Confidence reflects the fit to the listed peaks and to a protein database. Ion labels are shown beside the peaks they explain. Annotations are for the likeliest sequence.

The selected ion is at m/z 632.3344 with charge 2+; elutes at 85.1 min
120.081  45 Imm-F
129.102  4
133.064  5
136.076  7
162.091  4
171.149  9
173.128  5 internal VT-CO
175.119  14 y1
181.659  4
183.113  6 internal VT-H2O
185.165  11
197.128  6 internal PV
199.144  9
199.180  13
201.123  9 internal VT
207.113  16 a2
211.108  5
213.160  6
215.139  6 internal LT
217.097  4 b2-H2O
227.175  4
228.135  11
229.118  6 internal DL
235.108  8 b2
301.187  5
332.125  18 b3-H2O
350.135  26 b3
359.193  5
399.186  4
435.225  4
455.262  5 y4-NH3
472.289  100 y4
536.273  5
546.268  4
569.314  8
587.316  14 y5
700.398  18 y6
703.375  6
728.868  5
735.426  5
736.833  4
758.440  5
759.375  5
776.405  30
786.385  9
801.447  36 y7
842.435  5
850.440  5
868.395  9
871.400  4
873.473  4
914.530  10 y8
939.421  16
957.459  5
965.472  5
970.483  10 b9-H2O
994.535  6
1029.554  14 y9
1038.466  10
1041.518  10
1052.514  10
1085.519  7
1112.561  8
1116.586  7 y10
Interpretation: FSDLTLDPVTR - 0.99
Calculated monoisotopic mass: 1262.6507 Da
Mass error: +2.8 ppm
Share of listed intensity explained: 56%
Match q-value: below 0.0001
From protein: Response regulator MprA (mprA, P9WGM9)
Location: 134-144
Measured neutral mass: 1262.654 Da
Order taken from the database: P8-T10

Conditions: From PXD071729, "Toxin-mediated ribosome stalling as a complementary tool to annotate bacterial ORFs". The sample was prepared from Mycobacterium tuberculosis H37Rv. Protein digestion was performed with trypsin. Which instrument? Orbitrap Eclipse.